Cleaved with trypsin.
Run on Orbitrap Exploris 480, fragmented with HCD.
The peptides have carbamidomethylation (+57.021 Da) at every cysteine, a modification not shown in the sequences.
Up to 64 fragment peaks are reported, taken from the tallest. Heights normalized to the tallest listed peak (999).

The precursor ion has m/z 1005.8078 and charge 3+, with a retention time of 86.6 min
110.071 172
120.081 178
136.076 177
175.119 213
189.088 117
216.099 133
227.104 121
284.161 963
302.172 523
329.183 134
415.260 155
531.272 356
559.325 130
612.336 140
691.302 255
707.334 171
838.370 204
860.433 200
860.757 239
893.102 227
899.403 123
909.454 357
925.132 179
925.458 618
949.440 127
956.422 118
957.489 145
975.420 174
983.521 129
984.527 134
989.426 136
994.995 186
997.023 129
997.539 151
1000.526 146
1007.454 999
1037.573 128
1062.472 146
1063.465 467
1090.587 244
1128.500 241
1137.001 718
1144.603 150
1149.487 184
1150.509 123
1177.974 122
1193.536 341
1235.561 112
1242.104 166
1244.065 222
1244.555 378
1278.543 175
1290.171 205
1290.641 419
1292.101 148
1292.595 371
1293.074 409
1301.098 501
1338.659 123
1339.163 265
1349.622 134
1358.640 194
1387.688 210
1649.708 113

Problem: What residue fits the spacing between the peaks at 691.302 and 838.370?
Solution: gap=147.068; residue=phenylalanine (F); residue mass=147.068

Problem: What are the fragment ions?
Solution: y1 +R = 175.119, y4 +PCV = 531.272, y5 +C = 691.302, y6 +F = 838.370, y7 +H = 975.420, y8 +S = 1062.472, y9 +S = 1149.487, y10 +E = 1278.543, y13 +EEL = 1649.708, y17^2+ = 1063.465, y18^2+ +F = 1137.001, y19^2+ +L = 1193.536, y20^2+ +T = 1244.065, y21^2+ +N = 1301.098, b2 +ST = 189.088, b3 +L = 302.172, b4 +I = 415.260, y18-17^2+ = 1128.500, y20-17^2+ = 1235.561, b3-18 = 284.161, b6-18 = 612.336, internal NT = 216.099, internal INT = 329.183, imm H = 110.071, imm F = 120.081

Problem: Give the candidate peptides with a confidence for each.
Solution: STLINTLFNTNFEELESSHFCPCVR
Est. probability: 99%

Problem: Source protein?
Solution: Septin-10 (Septin10, Q8C650), residues 53 to 77.